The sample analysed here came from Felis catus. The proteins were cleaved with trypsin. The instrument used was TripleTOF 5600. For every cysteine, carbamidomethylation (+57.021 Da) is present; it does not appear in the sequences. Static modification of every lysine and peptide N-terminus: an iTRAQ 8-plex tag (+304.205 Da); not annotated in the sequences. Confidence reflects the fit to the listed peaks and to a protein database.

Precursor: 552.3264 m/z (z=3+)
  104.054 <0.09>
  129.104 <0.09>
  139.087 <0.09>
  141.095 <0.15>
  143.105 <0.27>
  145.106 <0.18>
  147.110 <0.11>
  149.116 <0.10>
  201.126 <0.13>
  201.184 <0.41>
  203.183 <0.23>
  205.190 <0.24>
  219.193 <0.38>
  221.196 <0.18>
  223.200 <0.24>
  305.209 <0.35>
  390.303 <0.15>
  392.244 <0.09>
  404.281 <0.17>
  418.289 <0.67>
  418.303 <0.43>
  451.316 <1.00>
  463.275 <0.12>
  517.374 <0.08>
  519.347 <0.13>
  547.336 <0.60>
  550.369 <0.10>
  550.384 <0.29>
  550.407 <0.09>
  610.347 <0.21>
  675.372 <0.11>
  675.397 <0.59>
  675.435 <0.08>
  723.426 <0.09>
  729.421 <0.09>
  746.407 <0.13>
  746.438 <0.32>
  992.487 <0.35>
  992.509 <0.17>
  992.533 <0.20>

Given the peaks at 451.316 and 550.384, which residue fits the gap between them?
The peaks are 99.068 apart, matching valine (V) with residue mass 99.068.

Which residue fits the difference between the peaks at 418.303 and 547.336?
The difference is 129.033, which corresponds to glutamate (E), residue mass 129.043.

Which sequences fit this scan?
IEQAMDLVK (99%)

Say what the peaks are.
451.32 (y1 +K) | 550.38 (y2 +V) | 418.30 (b1 +I) | 547.34 (b2 +E) | 675.40 (b3 +Q) | 746.44 (b4 +A) | 992.51 (b6 +MD) | 610.35 (y8-H2O^2+) | 729.42 (b4-NH3) | 390.30 (a1) | 519.35 (a2) | 104.05 (Imm-M)